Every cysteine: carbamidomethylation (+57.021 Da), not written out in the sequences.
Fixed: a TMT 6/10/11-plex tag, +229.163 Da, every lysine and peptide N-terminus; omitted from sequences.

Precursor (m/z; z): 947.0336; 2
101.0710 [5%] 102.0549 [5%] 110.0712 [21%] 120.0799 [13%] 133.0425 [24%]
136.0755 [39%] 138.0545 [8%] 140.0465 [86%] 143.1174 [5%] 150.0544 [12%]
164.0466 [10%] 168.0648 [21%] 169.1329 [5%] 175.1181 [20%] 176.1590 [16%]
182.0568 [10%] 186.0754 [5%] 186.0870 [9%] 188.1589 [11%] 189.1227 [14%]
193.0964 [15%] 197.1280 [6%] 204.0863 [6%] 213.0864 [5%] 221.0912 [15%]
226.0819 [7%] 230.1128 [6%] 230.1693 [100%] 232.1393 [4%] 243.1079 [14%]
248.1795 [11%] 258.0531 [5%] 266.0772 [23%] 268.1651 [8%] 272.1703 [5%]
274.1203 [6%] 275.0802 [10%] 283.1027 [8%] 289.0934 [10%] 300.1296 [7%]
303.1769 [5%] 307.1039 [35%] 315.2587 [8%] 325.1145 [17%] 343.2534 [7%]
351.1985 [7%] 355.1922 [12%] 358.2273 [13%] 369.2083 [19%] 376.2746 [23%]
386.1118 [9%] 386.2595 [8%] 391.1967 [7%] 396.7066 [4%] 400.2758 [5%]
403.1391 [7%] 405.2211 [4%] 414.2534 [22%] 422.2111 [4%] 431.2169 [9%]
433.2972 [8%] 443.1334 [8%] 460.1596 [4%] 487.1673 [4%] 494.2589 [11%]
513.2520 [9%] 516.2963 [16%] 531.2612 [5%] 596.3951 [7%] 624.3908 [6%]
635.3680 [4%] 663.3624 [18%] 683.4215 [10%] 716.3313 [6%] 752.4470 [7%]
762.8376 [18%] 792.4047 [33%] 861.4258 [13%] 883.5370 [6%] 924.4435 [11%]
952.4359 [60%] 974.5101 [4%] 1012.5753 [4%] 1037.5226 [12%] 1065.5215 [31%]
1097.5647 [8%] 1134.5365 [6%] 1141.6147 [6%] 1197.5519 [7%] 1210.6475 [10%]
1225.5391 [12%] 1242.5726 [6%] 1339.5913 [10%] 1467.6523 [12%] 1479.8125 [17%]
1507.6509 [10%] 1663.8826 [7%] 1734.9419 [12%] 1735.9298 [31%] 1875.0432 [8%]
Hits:
#1 PSPIQEESIPVALAGR [highly likely, 90%]
Modifications: only the fixed ones
Calculated monoisotopic mass: 1892.0570 Da
Error: -2.3 ppm
Backbone bonds with an ion: 10 of 15
Species: Nematostella vectensis
Fragment matches: 175.1181 y1, 232.1393 y2, 303.1769 y3, 683.4215 y7, 883.5370 y9, 1012.5753 y10, 1141.6147 y11, 1479.8125 y14, 414.2534 b2, 624.3908 b4, 752.4470 b5, 1097.5647 b8, 1210.6475 b9, 386.2595 a2, 596.3951 a4, 101.0710 imm Q, 102.0549 imm E, 230.1693 tag ion

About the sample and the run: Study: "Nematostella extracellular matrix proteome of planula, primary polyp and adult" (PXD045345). This sample is of Nematostella vectensis origin. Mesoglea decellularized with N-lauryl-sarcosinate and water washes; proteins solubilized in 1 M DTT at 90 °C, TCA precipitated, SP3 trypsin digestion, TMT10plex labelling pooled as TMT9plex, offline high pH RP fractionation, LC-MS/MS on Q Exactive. The sample: material: decellularized mesoglea (extracellular matrix). The sample was digested using trypsin. What were the spectra measured on? Q Exactive.